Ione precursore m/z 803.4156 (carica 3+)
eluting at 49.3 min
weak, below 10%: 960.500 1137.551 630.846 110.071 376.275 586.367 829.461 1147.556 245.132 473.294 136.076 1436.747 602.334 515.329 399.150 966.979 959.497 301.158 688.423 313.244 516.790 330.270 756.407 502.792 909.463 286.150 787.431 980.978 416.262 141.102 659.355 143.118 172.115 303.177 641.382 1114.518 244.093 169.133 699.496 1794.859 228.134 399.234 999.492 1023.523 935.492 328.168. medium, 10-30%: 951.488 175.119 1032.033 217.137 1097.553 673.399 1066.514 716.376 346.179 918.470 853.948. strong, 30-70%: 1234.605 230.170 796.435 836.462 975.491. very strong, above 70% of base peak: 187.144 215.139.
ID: TLMLNEDK(tmt)PADDYSAVLQR [0.99]
Modified residues: a TMT 6/10/11-plex tag on K8 | Precursor error: -0.3 ppm | Explained intensity: 83% | Species: Mus musculus
Peak assignments: 136.076: immonium Y, 175.119: y1, 187.144: a2, 215.139: b2, 217.137: int. LM-CO, 228.134: int. LN, 230.170: intact tag, 244.093: int. NE, 245.132: int. LM, 286.150: y2-NH3, 303.177: y2, 328.168: b3-H2O, 346.179: b3, 399.150: int. PADD, 399.234: y3-NH3, 416.262: y3, 473.294: int. DK(tmt), 515.329: y4, 586.367: y5, 602.334: int. EDK(tmt), 641.382: int. DK(tmt)PA, 673.399: y6, 716.376: int. NEDK(tmt), 787.431: y12-H2O^2+, 796.435: y12^2+, 836.462: y7, 853.948: y13^2+, 909.463: y14-H2O^2+, 918.470: y14^2+, 951.488: y8, 966.979: y15-NH3^2+, 975.491: y15^2+, 1023.523: y16-NH3^2+, 1032.033: y16^2+, 1066.514: y9, 1097.553: y17^2+, 1137.551: y10, 1234.605: y11

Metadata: Taxonomy: Mus musculus. Sample conditions: strain: C57BL/6N; sex: male and female mixed in TMT set. The enzyme used for digestion was trypsin. The measurements used Orbitrap Exploris 240 as the mass spectrometer and HCD for fragmentation.